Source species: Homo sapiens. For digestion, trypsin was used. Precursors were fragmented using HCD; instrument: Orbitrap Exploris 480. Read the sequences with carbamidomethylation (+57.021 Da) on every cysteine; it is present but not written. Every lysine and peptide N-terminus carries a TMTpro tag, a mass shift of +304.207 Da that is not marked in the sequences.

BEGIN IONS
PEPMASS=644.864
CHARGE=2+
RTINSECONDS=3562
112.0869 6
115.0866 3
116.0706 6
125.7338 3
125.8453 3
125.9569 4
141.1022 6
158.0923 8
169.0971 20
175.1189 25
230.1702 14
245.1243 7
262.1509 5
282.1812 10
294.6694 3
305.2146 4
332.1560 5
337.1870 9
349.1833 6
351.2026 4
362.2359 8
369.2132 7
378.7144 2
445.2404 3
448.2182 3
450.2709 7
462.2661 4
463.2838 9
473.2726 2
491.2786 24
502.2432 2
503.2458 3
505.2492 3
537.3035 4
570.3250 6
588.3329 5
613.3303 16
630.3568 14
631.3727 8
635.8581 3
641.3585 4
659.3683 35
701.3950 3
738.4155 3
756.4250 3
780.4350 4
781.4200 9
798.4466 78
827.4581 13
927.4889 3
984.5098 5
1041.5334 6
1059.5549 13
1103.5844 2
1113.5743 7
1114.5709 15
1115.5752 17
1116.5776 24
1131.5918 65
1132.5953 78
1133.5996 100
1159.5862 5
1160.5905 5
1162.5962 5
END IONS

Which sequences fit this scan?
GEPAPALSSR, probability 0.99

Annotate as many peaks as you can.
{"112.0869": "R-NH3 immonium", "158.0923": "y1-NH3", "175.1189": "y1", "245.1243": "y2-NH3", "262.1509": "y2", "282.1812": "internal PAL", "305.2146": "cleaved tag", "332.1560": "y3-NH3", "337.1870": "internal PAPA", "349.1833": "y3", "351.2026": "y7(2+)", "362.2359": "b1", "369.2132": "internal PALS", "445.2404": "y4-NH3", "450.2709": "internal PAPAL", "462.2661": "y4", "463.2838": "a2", "473.2726": "b2-H2O", "491.2786": "b2", "537.3035": "internal PAPALS", "570.3250": "b3-H2O", "588.3329": "b3", "613.3303": "y6-NH3", "630.3568": "y6", "631.3727": "a4", "635.8581": "parent-H2O(2+)", "641.3585": "b4-H2O", "659.3683": "b4", "701.3950": "y7", "738.4155": "b5-H2O", "756.4250": "b5", "780.4350": "y8-H2O", "781.4200": "y8-NH3", "798.4466": "y8", "827.4581": "b6", "927.4889": "y9"}